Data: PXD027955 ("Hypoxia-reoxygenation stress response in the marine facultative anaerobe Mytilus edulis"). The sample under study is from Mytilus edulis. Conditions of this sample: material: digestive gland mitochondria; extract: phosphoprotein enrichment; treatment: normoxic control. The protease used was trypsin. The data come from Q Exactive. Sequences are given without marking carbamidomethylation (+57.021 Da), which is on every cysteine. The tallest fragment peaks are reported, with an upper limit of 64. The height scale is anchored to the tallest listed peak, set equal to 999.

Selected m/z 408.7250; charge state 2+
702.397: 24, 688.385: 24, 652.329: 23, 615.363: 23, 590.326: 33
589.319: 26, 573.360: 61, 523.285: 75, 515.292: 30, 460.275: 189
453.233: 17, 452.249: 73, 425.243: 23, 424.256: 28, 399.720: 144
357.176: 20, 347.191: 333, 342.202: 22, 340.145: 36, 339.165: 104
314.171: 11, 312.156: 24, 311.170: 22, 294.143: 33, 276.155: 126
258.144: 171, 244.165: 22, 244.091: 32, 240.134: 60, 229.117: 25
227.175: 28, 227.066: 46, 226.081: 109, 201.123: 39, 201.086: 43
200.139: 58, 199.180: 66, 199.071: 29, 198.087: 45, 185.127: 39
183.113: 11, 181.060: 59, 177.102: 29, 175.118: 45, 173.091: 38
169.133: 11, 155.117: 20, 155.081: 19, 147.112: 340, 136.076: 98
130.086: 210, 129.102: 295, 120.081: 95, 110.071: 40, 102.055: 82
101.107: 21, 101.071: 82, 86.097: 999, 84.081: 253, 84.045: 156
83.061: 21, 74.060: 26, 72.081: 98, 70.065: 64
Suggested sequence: QDLLAEK [confident]
PTMs: none; Theoretical neutral mass: 815.4389 Da; Mass error: -4.2 ppm; Matched intensity: 79%; Measured neutral mass: 815.435 Da
Fragment annotation: 84.045 is imm E-18; 84.081 is imm K-17; 86.097 is imm L/I; 101.071 is a1; 101.107 is imm K; 102.055 is imm E; 129.102 is y1-18; 130.086 is y1-17; 147.112 is y1; 173.091 is internal-AE-28; 185.127 is internal-LA; 199.180 is internal-LL-28; 201.086 is internal-AE; 201.123 is internal-DL-28; 226.081 is b2-18; 227.066 is b2-17; 227.175 is internal-LL; 229.117 is internal-DL; 244.091 is b2; 258.144 is y2-18; 276.155 is y2; 314.171 is internal-LAE; 339.165 is b3-18; 342.202 is internal-DLL; 347.191 is y3; 357.176 is b3; 399.720 is precursor-18^2+; 452.249 is b4-18; 453.233 is b4-17; 460.275 is y4; 523.285 is b5-18; 573.360 is y5; 652.329 is b6-18; 688.385 is y6